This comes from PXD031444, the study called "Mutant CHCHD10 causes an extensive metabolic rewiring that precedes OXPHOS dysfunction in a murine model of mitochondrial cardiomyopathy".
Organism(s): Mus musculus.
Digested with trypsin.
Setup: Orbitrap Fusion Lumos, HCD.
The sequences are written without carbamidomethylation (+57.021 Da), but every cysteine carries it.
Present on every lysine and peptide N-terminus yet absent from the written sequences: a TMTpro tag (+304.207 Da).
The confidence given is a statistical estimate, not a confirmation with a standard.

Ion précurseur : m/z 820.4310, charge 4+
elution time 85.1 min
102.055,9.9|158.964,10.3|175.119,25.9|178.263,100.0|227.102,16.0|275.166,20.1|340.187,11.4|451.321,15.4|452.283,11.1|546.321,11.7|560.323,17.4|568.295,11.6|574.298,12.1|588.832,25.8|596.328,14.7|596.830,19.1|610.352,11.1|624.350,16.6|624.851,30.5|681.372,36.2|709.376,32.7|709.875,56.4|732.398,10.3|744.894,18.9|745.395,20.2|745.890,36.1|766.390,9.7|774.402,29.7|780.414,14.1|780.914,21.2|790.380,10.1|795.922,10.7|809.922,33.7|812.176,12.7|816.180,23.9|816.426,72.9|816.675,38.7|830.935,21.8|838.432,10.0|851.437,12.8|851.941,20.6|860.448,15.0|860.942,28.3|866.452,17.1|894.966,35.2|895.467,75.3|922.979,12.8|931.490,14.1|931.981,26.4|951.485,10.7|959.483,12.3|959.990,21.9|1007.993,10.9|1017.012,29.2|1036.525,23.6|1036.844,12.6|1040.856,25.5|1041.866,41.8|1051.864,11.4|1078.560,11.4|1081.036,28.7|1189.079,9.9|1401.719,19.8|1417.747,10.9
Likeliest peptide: RLSLESEGANEGATAAPELSALEEAFRR
ID confidence: very strong, 99%
Competing matches: nothing close
Monoisotopic mass: 3277.6863 Da; Intensity explained: 59%; Bond coverage: 15 of 27; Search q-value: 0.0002; Protein match: Tubulin polymerization-promoting protein (Tppp, Q7TQD2); Location: 29-56
Fragment assignments:
immonium E 102.06
y1 175.12
y4^2 275.17
internal PEL 340.19
b5^2 452.28
b7^2 560.32
b8^2 588.83
y10^2 596.33
y10^2 iso1 596.83
b9^2 624.35
b10^2 681.37
y12^2 709.38
y13^2 744.89
y13^2 iso1 745.40
b11^2 745.89
b12^2 774.40
y14^2 780.41
y14^2 iso1 780.91
y6-NH3 790.38
b13^2 809.92
prec-NH3^4 816.18
prec-NH3^4 iso1 816.43
prec-NH3^4 iso2 816.68
y15^2 830.94
b14-H2O^2 851.44
b14-NH3^2 851.94
b14^2 860.45
y16^2 866.45
y17^2 894.97
y17^2 iso1 895.47
b16-NH3^2 922.98
b16^2 931.49
y18^2 959.48
y18^2 iso1 959.99
y19-NH3^2 1007.99
y9 1078.56
y12 1417.75